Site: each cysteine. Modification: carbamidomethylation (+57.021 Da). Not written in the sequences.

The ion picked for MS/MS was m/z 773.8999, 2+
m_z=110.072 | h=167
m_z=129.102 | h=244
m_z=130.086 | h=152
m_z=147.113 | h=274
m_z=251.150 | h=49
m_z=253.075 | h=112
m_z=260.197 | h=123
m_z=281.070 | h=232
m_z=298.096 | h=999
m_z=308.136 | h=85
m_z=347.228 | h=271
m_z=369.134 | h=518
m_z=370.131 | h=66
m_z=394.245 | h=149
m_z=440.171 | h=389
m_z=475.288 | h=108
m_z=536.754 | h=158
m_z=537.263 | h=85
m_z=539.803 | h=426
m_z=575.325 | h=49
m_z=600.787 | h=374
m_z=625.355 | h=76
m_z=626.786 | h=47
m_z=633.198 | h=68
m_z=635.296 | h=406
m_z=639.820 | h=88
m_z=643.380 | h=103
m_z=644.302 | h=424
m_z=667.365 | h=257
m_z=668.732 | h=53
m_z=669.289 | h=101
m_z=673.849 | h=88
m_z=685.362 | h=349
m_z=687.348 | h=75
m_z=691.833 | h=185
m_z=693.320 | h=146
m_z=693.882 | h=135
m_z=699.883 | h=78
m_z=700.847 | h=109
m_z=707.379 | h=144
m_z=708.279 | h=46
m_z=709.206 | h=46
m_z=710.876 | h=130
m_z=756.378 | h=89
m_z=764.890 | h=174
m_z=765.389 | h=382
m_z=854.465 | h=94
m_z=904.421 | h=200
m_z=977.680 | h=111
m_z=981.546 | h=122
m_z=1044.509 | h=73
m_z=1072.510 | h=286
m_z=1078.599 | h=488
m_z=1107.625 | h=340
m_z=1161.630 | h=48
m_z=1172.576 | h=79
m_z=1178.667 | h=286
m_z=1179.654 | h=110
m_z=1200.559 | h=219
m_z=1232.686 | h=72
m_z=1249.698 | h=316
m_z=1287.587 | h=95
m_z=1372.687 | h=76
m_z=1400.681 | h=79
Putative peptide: CHAAPRPNPAQSLK [0.99]
Elemental formula: C65H107N23O19S; Calculated monoisotopic mass: 1545.7834 Da; Precursor error: +1.2 ppm; Intensity explained: 72%; Protein's organism: Homo sapiens; Measured neutral mass: 1545.785 Da
Matched peaks: 298.096: b(2), 369.134: b(3), 644.302: b(12)++, 635.296: b(12)-H2O++, 440.171: b(4), 765.389: p-NH3++, 600.787: b(11)++, 685.362: y(13)-NH3++, 1107.625: y(10), 1249.698: y(12), 1072.510: b(10), 1178.667: y(11), 147.113: y(1), 347.228: y(3), 129.102: y(1)-H2O, 1200.559: b(11), 904.421: b(8), 691.833: b(13)-H2O++, 764.890: p-H2O++, 110.072: Imm-H, 536.754: b(10)++, 130.086: y(1)-NH3, 693.320: b(6), 693.882: y(13)++, 260.197: y(2), 700.847: b(13)++, 475.288: y(4), 643.380: y(6), 1287.587: b(12), 854.465: y(8), 1172.576: a(11), 1400.681: b(13), 625.355: y(12)++, 1372.687: a(13), 1044.509: a(10), 1232.686: y(12)-NH3, 1161.630: y(11)-NH3

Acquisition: This sample is of Homo sapiens origin. Conditions of this sample: material: ejaculated spermatozoa. Enzyme: trypsin. Fragmentation technique: HCD.